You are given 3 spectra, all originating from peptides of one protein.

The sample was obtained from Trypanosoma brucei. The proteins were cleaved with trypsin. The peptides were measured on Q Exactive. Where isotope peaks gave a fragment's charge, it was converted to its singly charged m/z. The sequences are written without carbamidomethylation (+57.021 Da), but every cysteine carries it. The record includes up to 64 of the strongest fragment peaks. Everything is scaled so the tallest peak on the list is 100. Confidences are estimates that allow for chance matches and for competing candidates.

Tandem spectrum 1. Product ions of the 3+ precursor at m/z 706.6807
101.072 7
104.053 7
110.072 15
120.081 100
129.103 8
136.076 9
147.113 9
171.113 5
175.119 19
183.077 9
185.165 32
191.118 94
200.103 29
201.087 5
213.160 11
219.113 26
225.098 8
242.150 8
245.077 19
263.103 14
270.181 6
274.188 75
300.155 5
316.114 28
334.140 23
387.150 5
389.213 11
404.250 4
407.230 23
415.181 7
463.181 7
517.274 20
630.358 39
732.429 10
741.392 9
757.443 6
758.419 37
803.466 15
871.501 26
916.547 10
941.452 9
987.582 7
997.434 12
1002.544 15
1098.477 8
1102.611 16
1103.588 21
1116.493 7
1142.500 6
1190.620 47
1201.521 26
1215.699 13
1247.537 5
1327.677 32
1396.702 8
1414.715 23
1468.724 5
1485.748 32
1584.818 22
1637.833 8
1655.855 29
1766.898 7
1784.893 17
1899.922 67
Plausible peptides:
1. AFDEAVASHSTMLQLQDVR 99%
Peak identities: immonium Q at 101.072 | immonium M at 104.053 | immonium H at 110.072 | immonium F at 120.081 | int AV at 171.113 | y1 at 175.119 | int EA-H2O at 183.077 | a2 at 191.118 | int EA at 201.087 | b2 at 219.113 | int SH at 225.098 | int LQ at 242.150 | int DE at 245.077 | int FD at 263.103 | y2 at 274.188 | int EAV at 300.155 | int DEA at 316.114 | b3 at 334.140 | y3 at 389.213 | int DEAV at 415.181 | b4 at 463.181 | y4 at 517.274 | y5 at 630.358 | y6-NH3 at 741.392 | y6 at 758.419 | y7 at 871.501 | y17-H2O^2+ at 941.452 | b10-H2O at 997.434 | y8 at 1002.544 | b11-H2O at 1098.477 | y9 at 1103.588 | b11 at 1116.493 | y10 at 1190.620 | b12 at 1247.537 | y11 at 1327.677 | y12-H2O at 1396.702 | y12 at 1414.715 | y13-NH3 at 1468.724 | y13 at 1485.748 | y14 at 1584.818 | y15-H2O at 1637.833 | y15 at 1655.855 | y16-H2O at 1766.898 | y16 at 1784.893 | y17 at 1899.922

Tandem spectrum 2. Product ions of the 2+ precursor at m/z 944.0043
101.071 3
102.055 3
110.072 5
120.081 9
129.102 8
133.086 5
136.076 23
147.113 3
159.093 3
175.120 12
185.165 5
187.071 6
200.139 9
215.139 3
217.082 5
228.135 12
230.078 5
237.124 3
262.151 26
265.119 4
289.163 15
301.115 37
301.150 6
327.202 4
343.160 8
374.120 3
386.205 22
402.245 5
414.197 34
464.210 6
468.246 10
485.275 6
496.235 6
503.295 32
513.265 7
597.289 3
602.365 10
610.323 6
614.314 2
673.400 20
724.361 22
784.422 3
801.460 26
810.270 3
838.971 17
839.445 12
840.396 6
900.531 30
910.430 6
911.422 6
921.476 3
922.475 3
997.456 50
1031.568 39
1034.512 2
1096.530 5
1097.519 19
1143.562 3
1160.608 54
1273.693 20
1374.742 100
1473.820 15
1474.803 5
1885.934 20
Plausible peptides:
1. ADNLVTLEMVQAVTINR 99%
Peak identities: immonium Q at 101.071 | immonium E at 102.055 | y1 at 175.120 | b2 at 187.071 | int NL-CO at 200.139 | int TL at 215.139 | int NL at 228.135 | int DN at 230.078 | y2 at 289.163 | b3 at 301.115 | int NLV at 327.202 | int DNL at 343.160 | a4 at 386.205 | y3 at 402.245 | b4 at 414.197 | y4-H2O at 485.275 | b5-NH3 at 496.235 | y4 at 503.295 | b5 at 513.265 | b6-NH3 at 597.289 | y5 at 602.365 | b6 at 614.314 | y6 at 673.400 | y7-NH3 at 784.422 | y7 at 801.460 | y8 at 900.531 | y9 at 1031.568 | y10 at 1160.608 | y11 at 1273.693 | y12 at 1374.742 | y13 at 1473.820

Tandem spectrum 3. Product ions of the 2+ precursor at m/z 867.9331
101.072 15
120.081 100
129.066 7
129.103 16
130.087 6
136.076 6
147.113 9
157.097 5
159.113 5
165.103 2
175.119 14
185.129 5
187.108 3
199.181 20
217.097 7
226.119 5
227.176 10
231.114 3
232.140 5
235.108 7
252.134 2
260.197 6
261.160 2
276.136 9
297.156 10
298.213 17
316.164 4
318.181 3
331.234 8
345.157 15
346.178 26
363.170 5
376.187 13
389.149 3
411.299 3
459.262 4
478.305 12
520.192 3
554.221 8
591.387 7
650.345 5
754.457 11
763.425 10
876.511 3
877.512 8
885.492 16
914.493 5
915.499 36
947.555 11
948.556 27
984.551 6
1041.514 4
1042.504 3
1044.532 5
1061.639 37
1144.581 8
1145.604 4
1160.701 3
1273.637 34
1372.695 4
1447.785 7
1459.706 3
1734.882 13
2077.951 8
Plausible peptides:
1. GAFSVECVMYLFALK 99%
Peak identities: a2 at 101.072 | immonium F at 120.081 | b2 at 129.066 | y1-H2O at 129.103 | y1-NH3 at 130.087 | immonium Y at 136.076 | y1 at 147.113 | int SV-CO at 159.113 | int AL at 185.129 | int SV at 187.108 | int FS-H2O at 217.097 | int VM at 231.114 | int FS at 235.108 | y2 at 260.197 | int LF at 261.160 | b3 at 276.136 | y3 at 331.234 | b4-H2O at 345.157 | b4 at 363.170 | int VEC at 389.149 | y4 at 478.305 | int ECVM at 520.192 | y5 at 591.387 | y6 at 754.457 | y7 at 885.492 | y8 at 984.551 | y9 at 1144.581 | y10 at 1273.637 | y11 at 1372.695 | y12 at 1459.706

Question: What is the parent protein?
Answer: Serine/threonine-protein phosphatase (Tb05.45E22.710, Q57Z11).

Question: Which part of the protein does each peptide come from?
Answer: ADNLVTLEMVQAVTINR (27-43), AFDEAVASHSTMLQLQDVR (246-264), GAFSVECVMYLFALK (376-390).

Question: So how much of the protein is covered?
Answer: 8% of the protein: 51 of 636 residues.